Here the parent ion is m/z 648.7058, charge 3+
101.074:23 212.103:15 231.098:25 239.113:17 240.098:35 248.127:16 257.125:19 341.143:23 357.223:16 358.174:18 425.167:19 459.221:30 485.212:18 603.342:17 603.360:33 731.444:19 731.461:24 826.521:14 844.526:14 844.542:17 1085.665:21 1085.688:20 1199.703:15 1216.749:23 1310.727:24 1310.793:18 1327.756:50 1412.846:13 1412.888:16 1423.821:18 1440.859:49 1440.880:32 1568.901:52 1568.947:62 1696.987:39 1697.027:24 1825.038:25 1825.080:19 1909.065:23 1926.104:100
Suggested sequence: VTRVFKLLQNQIQQQT [very strong]
Mods: none
Elemental formula: C86H146N26O25
Precursor mass error: +0.2 ppm
Bond coverage: 10 of 15
From protein: Leucyl-cystinyl aminopeptidase (LNPEP, Q9UIQ6)
Protein's organism: Homo sapiens
Observed mass: 1943.096 Da
Order not fixed by the main ion series: V1-R3, V4-F5, L8-Q9, Q11-I12
Ions assigned: y2 (248.13); b3 (357.22); b5 (603.36); b6 (731.46); b7 (844.54); b9 (1085.69); b10 (1199.70); b12 (1440.86); b13 (1568.95); b14 (1696.99); b15 (1825.04); y2-NH3 (231.10); y3-H2O (358.17); b7-H2O (826.52); b12-NH3 (1423.82)

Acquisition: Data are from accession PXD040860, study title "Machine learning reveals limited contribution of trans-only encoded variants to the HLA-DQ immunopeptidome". Derived from Homo sapiens. Sample details: run type: fraction series; strain: IHW09090; material: HLA-homozygous B lymphoblastoid cells; medium: RPMI with 15% fetal bovine serum and sodium pyruvate; extract: HLA-DQ-bound peptides (SPVL3 antibody affinity eluate); fraction: RP-HPLC fraction 23. The peptides went into the measurement without being digested by a protease. Instrument used: TripleTOF 5600.